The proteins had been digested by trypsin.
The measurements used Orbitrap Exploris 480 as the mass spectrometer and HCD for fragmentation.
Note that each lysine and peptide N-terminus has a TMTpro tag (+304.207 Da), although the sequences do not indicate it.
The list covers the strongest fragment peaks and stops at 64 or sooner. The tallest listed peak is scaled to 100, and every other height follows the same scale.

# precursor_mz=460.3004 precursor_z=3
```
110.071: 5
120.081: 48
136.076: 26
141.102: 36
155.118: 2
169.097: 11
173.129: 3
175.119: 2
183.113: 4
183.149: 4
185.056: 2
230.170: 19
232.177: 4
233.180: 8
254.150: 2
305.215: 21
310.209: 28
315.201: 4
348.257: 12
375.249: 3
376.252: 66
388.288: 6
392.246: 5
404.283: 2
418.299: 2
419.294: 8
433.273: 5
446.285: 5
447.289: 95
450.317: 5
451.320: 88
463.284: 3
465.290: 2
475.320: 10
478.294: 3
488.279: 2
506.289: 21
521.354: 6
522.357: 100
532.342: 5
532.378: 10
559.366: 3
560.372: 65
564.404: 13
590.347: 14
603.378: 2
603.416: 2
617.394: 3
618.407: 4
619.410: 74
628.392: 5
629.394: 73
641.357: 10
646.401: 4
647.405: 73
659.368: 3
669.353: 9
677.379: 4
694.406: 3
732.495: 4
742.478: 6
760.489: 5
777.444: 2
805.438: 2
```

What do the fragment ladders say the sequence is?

At charge 3+, a precursor m/z of 460.3004 gives a neutral mass of 1377.879 Da.

y series, read from the C-terminus, beginning at water plus a proton (19.018):
y1 451.320: +432.302 = K(+304.21)
y2 522.357: +71.037 = A
y3 619.410: +97.053 = P
y4 732.495: +113.085 = L/I
Subtract the last y ion from the whole peptide (MH+): 646.39 = maybe R + W, after taking off the terminal +304.21; order not shown

Stepping through the b ions from the N-terminus, beginning from a proton (1.007):
b1 376.252: +375.245 = A with the terminal +304.21
b2 447.289: +71.037 = A
b3 560.372: +113.083 = L/I
b4 647.405: +87.033 = S
b5 760.489: +113.084 = L/I
Gap from the last b ion to MH+ - H2O: 600.39 = an unresolved gap

Match = AALSLPAK, mass (calc.) = 1377.884 Da. The mass differences alone cannot distinguish L from I.

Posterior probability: 99%
Assignments: PA-CO internal at 141.102, PA internal at 169.097, tag ion at 305.215, y3(2+) at 310.209, a1 at 348.257, b1 at 376.252, a2 at 419.294, b2 at 447.289, y1 at 451.320, y2 at 522.357, a3 at 532.378, b3 at 560.372, y3 at 619.410, b4-H2O at 629.394, b4 at 647.405, y4 at 732.495, b5-H2O at 742.478, b5 at 760.489